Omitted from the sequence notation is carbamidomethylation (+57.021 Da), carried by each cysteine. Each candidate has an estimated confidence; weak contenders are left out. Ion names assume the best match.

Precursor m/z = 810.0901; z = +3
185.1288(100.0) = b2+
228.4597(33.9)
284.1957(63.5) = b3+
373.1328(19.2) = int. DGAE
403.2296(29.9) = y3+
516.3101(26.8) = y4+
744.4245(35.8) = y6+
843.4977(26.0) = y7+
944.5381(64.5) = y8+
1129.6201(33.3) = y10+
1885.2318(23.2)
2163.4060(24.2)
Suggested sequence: AIVVDGAEVESASAGQTVEVLLDR (very likely)
Molecular formula: C103H174N28O39
Theoretical neutral mass: 2427.2493 Da
Precursor mass error: -0.3 ppm
Bonds covered: 8 of 23
Taxon: Caulobacter vibrioides

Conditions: The sample material stems from Caulobacter vibrioides. Conditions of this sample: strain: NA1000 derivative; material: cells; extract: anti-FLAG co-immunoprecipitation after formaldehyde crosslinking. Digestion of the proteins employed trypsin. The measurements used Q Exactive Plus as the mass spectrometer and HCD for fragmentation.